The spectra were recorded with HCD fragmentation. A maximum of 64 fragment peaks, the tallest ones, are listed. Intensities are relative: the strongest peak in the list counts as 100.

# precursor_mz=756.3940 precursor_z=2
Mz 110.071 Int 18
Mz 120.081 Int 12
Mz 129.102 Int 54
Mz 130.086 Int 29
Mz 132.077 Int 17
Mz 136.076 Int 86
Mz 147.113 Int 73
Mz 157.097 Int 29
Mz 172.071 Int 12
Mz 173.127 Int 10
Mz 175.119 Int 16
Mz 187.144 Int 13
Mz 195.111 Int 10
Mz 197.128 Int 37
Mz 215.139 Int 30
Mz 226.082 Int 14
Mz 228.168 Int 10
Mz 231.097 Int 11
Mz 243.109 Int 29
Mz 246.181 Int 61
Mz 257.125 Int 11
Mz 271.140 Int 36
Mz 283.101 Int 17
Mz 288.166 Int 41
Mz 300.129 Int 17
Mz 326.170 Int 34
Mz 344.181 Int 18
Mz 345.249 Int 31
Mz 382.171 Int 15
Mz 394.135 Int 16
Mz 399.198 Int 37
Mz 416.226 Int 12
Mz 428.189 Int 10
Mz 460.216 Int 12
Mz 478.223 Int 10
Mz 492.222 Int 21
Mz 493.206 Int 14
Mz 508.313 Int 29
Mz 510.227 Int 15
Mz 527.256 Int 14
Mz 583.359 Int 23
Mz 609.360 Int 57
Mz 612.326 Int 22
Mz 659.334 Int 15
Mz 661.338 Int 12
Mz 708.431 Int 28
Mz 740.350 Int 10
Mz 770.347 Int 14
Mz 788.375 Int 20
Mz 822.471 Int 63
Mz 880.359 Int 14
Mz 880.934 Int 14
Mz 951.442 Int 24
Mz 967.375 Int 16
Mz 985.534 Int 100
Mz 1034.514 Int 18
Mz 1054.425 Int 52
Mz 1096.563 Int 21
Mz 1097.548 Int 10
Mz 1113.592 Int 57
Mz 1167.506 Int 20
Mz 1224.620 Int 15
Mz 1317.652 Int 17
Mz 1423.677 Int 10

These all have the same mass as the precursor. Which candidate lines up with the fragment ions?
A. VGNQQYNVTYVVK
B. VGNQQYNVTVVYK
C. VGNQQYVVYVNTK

Choose A, VGNQQYNVTYVVK. The number of matched b and y ions is 13 for A, 11 for B and 8 for C.

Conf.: confident, 99%
Peak identities: a(2) (129.102) | y(1)-NH3 (130.086) | Imm-Y (136.076) | y(1) (147.113) | b(2) (157.097) | internal GN (172.071) | y(2)-H2O (228.168) | internal NQ (243.109) | y(2) (246.181) | internal QQ (257.125) | b(3) (271.140) | internal GNQ (300.129) | y(3) (345.249) | b(4)-NH3 (382.171) | b(4) (399.198) | internal GNQQ (428.189) | y(4) (508.313) | b(5)-NH3 (510.227) | b(5) (527.256) | y(5) (609.360) | y(10)-H2O++ (612.326) | y(6) (708.431) | y(7) (822.471) | y(8) (985.534) | y(9)-NH3 (1096.563) | y(9) (1113.592) | y(10)-NH3 (1224.620)